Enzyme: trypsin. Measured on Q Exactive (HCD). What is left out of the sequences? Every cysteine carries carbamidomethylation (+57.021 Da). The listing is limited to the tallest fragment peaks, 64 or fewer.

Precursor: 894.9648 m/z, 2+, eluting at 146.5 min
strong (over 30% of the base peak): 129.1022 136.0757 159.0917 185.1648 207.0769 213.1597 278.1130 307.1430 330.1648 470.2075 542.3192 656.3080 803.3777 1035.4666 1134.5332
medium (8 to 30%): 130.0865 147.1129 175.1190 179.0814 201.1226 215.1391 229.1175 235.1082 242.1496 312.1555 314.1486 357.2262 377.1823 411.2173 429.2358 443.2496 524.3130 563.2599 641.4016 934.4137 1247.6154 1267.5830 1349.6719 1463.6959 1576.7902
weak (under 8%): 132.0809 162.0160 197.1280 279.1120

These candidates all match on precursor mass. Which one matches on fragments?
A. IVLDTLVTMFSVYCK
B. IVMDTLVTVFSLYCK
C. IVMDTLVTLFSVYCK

The answer is A.

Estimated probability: 99%
Peak labels: 129.1022 -> y1-18; 130.0865 -> y1-17; 136.0757 -> immonium Y; 147.1129 -> y1; 185.1648 -> a2; 197.1280 -> int. TL-18; 201.1226 -> int. VT; 213.1597 -> b2; 215.1391 -> int. TL; 229.1175 -> int. LD; 235.1082 -> int. FS; 307.1430 -> y2; 312.1555 -> int. LDT-18; 330.1648 -> int. LDT; 429.2358 -> int. VLDT; 443.2496 -> int. LDTL; 470.2075 -> y3; 524.3130 -> b5-18; 542.3192 -> b5; 656.3080 -> y5; 803.3777 -> y6; 934.4137 -> y7; 1035.4666 -> y8; 1134.5332 -> y9; 1247.6154 -> y10; 1463.6959 -> y12; 1576.7902 -> y13